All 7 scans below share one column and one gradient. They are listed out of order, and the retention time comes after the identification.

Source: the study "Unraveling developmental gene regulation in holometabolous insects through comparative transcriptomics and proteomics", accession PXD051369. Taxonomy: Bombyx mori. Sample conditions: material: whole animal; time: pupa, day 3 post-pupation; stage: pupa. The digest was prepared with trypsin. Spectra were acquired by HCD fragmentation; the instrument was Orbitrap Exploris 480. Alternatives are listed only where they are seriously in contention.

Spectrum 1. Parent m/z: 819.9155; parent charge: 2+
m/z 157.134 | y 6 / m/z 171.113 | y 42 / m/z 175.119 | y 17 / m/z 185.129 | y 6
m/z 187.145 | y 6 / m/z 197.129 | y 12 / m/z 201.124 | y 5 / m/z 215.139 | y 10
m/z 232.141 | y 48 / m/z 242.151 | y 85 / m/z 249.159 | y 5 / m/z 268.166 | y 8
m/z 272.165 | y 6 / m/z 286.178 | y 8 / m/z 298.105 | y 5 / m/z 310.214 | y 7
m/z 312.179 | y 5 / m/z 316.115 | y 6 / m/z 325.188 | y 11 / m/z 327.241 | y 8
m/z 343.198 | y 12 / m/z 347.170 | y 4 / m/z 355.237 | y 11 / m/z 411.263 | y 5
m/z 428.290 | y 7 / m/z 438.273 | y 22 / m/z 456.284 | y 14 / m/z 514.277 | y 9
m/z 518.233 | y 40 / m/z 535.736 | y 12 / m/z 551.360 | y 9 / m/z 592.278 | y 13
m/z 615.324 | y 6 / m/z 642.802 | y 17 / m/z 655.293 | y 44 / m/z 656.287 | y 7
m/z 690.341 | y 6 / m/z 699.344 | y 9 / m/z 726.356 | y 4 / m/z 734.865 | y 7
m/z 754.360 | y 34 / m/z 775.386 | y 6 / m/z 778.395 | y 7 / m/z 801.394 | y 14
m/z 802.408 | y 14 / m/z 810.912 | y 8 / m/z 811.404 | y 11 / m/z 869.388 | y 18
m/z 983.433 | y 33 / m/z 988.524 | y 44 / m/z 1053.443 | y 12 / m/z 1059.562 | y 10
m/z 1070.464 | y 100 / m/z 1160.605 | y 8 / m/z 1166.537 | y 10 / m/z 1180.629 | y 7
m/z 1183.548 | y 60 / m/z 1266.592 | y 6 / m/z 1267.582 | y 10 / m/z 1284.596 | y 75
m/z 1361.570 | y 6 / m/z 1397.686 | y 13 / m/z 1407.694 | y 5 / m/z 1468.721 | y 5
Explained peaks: 157.13: int. LA-CO, 171.11: b2, 175.12: y1, 185.13: int. LA, 187.15: int. LT-CO, 197.13: int. LT-H2O, 201.12: int. LS, 215.14: int. LT, 232.14: y2, 242.15: b3, 268.17: int. ALT-H2O, 286.18: int. ALT, 327.24: a4, 347.17: y3, 355.24: b4, 428.29: a5, 438.27: b5-H2O, 456.28: b5, 518.23: y5, 535.74: y10++, 551.36: b6-H2O, 592.28: y11++, 642.80: y12++, 655.29: y6, 690.34: y13-H2O++, 699.34: y13++, 726.36: y14-NH3++, 734.87: y14++, 754.36: y7, 810.91: prec-H2O++, 811.40: prec-NH3++, 869.39: y8, 983.43: y9, 1053.44: y10-NH3, 1070.46: y10, 1160.61: b12-H2O, 1183.55: y11, 1266.59: y12-H2O, 1284.60: y12, 1397.69: y13, 1407.69: b14, 1468.72: y14
Peptide matches:
#1 GLALTLSNDVHGNDGR: 99%
Recorded at 65.0 min

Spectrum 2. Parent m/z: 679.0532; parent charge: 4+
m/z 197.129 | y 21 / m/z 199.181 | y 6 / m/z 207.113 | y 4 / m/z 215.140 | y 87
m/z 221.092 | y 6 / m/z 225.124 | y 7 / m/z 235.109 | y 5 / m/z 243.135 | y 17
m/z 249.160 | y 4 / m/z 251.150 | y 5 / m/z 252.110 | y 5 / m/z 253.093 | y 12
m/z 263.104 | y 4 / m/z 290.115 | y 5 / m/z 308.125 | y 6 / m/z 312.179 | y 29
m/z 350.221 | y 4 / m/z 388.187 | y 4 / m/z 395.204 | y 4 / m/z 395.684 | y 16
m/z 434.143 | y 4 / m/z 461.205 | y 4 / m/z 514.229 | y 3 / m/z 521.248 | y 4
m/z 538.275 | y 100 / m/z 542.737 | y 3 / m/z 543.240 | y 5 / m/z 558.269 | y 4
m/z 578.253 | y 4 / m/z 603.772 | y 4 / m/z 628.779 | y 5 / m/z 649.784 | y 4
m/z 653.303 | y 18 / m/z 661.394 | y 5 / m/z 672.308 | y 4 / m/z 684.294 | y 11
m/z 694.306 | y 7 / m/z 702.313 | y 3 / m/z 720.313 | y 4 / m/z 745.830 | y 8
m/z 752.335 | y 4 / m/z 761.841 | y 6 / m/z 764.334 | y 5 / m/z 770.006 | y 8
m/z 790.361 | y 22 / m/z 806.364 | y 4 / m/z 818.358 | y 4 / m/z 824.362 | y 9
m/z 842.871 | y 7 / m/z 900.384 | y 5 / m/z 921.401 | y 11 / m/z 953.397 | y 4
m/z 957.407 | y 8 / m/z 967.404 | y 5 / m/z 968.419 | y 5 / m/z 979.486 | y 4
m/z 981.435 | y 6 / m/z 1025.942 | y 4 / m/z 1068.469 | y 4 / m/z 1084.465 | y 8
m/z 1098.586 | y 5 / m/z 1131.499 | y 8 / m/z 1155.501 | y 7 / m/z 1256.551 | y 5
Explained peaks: 207.11: int. SF-CO, 215.14: a2, 221.09: int. YG, 225.12: b2-H2O, 235.11: int. SF, 243.14: b2, 251.15: int. IH, 252.11: int. HN, 253.09: int. HD, 290.12: int. YGS-H2O, 308.13: int. YGS, 312.18: y2, 388.19: b3-H2O, 395.20: int. GSIH, 395.68: y6++, 461.21: y7++, 521.25: y4-NH3, 538.28: y4, 542.74: y8++, 543.24: y13+++, 578.25: y9++, 628.78: y10++, 653.30: y5, 684.29: y17+++, 702.31: y11++, 745.83: y12++, 770.01: y20+++, 790.36: y6, 806.36: b15-H2O++, 824.36: y21+++, 842.87: y14++, 900.38: y15++, 921.40: y7, 957.41: y16++, 1025.94: y17++, 1068.47: b10-H2O, 1084.47: y8, 1155.50: y9, 1256.55: y10
Peptide matches:
#1 ELYGSIHNN[+0.9840]GHSFTAYMHDPEHR: 95%
Recorded at 63.9 min

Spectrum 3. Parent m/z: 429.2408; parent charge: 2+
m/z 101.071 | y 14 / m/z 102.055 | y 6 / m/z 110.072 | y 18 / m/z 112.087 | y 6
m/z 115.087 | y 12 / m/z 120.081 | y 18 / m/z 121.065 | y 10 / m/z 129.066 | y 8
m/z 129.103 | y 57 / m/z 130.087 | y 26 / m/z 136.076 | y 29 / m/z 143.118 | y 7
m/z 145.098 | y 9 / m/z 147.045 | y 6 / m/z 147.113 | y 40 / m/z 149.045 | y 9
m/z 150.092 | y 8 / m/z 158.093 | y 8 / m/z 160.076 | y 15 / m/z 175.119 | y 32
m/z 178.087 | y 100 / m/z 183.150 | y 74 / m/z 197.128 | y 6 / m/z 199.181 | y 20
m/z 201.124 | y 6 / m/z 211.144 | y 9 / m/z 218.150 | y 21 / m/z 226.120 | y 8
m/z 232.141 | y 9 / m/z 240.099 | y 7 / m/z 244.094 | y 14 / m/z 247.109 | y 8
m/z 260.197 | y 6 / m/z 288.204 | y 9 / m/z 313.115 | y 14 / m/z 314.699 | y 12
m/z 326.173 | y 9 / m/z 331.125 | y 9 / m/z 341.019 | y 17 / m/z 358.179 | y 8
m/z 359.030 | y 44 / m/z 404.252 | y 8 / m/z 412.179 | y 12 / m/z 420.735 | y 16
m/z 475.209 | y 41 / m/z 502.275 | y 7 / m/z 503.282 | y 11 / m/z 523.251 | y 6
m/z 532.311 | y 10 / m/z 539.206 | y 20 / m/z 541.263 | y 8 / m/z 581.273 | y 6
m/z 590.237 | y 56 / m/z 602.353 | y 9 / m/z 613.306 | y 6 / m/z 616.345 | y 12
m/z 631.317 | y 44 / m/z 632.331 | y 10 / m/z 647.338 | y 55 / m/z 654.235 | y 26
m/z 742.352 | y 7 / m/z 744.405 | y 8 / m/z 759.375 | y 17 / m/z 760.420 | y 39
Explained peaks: 101.07: imm(Q), 129.10: y1-H2O, 130.09: y1-NH3, 147.11: y1, 183.15: a2, 201.12: y2-NH3, 211.14: b2, 218.15: y2, 313.12: int. DQS-H2O, 326.17: b3, 331.13: int. DQS, 404.25: y4, 523.25: b5-H2O, 532.31: y5, 541.26: b5, 647.34: y6, 760.42: y7
Peptide matches:
#1 PIDQSVAK: 99%
Recorded at 28.8 min

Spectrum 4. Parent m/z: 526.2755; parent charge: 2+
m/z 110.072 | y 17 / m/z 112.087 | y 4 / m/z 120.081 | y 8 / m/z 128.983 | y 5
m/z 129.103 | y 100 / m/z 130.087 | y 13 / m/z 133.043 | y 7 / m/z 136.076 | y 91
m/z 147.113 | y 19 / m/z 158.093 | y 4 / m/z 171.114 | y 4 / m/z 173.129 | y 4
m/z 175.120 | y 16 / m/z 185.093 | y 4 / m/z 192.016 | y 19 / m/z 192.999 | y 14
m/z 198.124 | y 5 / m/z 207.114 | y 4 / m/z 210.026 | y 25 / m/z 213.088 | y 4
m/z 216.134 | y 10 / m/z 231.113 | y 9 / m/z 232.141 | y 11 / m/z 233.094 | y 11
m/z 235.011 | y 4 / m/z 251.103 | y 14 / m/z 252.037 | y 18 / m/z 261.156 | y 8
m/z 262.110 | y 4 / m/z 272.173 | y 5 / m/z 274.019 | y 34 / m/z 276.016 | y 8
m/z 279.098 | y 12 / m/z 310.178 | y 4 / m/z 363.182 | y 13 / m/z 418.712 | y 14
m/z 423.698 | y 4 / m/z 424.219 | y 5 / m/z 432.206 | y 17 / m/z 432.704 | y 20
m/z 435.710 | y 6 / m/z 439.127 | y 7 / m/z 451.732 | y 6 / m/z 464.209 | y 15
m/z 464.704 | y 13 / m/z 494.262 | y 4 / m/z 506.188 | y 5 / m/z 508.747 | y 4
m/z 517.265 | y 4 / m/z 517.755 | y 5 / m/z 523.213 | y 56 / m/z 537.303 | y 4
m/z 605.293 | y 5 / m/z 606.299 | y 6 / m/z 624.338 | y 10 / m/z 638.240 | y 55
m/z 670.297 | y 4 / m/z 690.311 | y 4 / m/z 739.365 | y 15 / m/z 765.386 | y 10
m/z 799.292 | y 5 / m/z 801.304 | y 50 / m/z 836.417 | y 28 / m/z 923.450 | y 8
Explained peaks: 129.10: y1-H2O, 130.09: y1-NH3, 136.08: imm(Y), 147.11: y1, 198.12: b2-H2O, 216.13: b2, 261.16: y2, 418.71: y7++, 424.22: y3, 517.27: prec-H2O++, 537.30: y4, 624.34: y5, 690.31: int. PN[+0.9840]SLYN, 739.37: y6, 836.42: y7, 923.45: y8
Peptide matches:
#1 KSPN[+0.9840]SLYNK: 99%
Recorded at 25.3 min

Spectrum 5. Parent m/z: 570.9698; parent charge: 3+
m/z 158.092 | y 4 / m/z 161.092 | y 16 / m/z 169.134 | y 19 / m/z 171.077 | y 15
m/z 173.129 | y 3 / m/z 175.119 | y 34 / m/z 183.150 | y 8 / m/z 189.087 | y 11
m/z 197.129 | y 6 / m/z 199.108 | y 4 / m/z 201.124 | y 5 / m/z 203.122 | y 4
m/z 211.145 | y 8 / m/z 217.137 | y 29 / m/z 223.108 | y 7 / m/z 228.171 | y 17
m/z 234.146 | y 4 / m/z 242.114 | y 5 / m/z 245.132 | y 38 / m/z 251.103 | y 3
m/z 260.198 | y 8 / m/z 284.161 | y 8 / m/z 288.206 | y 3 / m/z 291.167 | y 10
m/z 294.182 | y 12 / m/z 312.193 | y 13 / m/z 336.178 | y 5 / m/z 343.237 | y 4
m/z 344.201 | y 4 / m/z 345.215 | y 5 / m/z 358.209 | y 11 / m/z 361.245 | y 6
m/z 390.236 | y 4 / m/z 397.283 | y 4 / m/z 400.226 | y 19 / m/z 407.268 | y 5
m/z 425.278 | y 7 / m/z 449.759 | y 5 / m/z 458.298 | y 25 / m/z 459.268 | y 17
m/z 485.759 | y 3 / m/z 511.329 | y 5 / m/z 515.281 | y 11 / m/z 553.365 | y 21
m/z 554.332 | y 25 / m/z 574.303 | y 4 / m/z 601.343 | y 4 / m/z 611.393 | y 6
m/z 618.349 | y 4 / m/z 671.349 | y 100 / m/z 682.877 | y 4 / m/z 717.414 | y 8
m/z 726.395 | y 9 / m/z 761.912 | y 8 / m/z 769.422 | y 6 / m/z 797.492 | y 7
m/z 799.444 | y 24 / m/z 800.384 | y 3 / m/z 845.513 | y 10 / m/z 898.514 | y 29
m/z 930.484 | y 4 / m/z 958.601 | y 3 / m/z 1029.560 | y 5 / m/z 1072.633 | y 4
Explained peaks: 161.09: a2, 171.08: b2-H2O, 189.09: b2, 234.15: y2, 242.11: b3-H2O, 291.17: y3, 390.24: y4, 601.34: y11++, 618.35: y6, 682.88: y12++, 717.41: y7, 726.40: y13++, 761.91: y14++, 845.51: y8, 958.60: y9, 1072.63: y10
Peptide matches:
#1 STASYENIKVEVVGSK: 99%
Recorded at 62.8 min

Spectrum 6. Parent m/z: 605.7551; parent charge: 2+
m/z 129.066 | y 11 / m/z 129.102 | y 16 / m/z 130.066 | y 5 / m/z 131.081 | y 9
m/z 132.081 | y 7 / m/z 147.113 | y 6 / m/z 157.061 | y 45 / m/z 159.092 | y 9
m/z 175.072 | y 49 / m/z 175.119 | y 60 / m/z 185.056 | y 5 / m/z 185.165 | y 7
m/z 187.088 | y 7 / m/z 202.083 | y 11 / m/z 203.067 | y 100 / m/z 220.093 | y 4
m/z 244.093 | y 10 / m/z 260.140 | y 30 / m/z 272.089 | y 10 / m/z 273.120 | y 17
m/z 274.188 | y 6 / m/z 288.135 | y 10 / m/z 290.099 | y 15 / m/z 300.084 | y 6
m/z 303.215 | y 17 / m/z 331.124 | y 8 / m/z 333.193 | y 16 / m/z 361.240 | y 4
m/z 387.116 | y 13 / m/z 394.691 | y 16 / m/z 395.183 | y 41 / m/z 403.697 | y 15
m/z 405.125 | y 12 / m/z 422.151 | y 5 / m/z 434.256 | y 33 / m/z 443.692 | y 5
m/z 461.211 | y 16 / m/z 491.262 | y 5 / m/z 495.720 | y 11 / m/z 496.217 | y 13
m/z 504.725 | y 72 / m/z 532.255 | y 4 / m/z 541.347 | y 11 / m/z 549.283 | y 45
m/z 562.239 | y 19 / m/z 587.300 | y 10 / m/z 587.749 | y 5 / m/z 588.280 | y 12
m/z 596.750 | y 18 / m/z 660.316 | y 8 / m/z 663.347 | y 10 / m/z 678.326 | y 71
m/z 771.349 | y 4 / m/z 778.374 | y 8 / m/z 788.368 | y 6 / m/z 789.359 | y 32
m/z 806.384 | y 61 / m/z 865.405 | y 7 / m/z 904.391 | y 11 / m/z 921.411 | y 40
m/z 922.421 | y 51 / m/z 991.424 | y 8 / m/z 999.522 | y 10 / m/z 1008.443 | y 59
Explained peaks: 175.07: a2, 175.12: y1, 185.06: b2-H2O, 203.07: b2, 244.09: int. DQ, 272.09: b3-H2O, 290.10: b3, 303.22: y2, 331.12: int. SDQ, 387.12: b4-H2O, 394.69: y6-H2O++, 395.18: y6-NH3++, 403.70: y6++, 405.13: b4, 434.26: y3, 461.21: y7++, 495.72: y8-H2O++, 496.22: y8-NH3++, 504.73: y8++, 532.26: y4-NH3, 549.28: y4, 562.24: y9++, 596.75: prec-H2O++, 660.32: y5-H2O, 678.33: y5, 788.37: y6-H2O, 789.36: y6-NH3, 806.38: y6, 904.39: y7-NH3, 921.41: y7, 991.42: y8-NH3, 1008.44: y8
Peptide matches:
#1 SDSDQEDMKR: 99%
Recorded at 23.0 min

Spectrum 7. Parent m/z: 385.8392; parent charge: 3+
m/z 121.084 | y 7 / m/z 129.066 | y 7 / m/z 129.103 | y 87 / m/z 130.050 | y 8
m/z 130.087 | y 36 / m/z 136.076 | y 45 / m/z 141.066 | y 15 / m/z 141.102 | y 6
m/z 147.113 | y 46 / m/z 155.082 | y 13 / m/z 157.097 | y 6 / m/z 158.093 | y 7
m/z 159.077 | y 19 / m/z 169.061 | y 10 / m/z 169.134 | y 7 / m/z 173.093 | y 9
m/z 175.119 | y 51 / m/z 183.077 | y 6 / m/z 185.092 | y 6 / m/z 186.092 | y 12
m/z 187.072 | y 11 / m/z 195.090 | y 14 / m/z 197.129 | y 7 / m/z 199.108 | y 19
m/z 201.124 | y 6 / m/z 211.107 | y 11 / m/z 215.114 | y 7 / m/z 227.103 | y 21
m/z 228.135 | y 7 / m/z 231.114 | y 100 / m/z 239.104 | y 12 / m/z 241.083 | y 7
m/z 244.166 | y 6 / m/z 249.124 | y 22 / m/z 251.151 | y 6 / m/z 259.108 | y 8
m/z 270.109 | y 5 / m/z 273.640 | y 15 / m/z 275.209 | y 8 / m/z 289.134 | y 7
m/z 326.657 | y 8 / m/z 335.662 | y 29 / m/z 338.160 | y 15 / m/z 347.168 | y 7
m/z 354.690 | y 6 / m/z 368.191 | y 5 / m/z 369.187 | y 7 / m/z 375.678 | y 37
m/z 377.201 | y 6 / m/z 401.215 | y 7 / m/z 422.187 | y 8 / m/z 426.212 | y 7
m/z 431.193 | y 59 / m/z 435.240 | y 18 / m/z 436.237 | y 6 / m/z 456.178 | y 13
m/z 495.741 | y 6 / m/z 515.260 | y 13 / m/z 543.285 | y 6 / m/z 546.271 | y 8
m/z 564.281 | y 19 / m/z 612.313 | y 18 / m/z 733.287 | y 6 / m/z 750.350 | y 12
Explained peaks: 129.10: y1-H2O, 130.09: y1-NH3, 147.11: y1, 249.12: a2, 259.11: b2-H2O, 273.64: y4-H2O++, 275.21: y2, 338.16: y5-H2O++, 347.17: y5++, 375.68: y6++, 431.19: y7-H2O++, 435.24: y3, 546.27: y4-H2O, 564.28: y4, 750.35: y6
Peptide matches:
#1 EFEGEEC[+57.0215]KK: 99%
Recorded at 21.0 min